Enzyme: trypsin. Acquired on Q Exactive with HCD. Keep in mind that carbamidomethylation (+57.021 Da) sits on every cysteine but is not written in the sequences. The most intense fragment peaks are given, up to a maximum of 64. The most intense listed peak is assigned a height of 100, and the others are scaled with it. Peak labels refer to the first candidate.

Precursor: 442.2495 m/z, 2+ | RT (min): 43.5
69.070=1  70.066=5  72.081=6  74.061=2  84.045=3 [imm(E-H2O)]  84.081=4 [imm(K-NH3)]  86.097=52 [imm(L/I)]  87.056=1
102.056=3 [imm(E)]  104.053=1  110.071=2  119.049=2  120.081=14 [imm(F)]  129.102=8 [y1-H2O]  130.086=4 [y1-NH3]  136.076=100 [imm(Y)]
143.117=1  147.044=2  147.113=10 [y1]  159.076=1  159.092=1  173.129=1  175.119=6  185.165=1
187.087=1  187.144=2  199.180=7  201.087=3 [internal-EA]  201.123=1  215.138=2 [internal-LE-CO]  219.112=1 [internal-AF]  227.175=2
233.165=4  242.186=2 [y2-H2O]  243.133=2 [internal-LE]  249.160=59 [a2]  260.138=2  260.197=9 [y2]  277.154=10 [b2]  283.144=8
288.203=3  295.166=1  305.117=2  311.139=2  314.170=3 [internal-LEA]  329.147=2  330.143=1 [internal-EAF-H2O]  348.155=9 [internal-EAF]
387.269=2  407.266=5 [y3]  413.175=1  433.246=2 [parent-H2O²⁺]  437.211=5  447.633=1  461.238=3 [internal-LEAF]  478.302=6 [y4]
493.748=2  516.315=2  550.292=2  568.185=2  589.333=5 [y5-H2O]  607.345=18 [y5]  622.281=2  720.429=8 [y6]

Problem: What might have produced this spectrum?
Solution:
#1 YLEAFLK	99%

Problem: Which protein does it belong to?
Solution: Importin N-terminal domain-containing protein (PSYICH_LOCUS9995, A0A9P0GE21), residues 388 to 394.

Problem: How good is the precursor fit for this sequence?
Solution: The m/z calculates to 442.2498, so the error is -0.7 ppm.

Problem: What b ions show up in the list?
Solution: b2.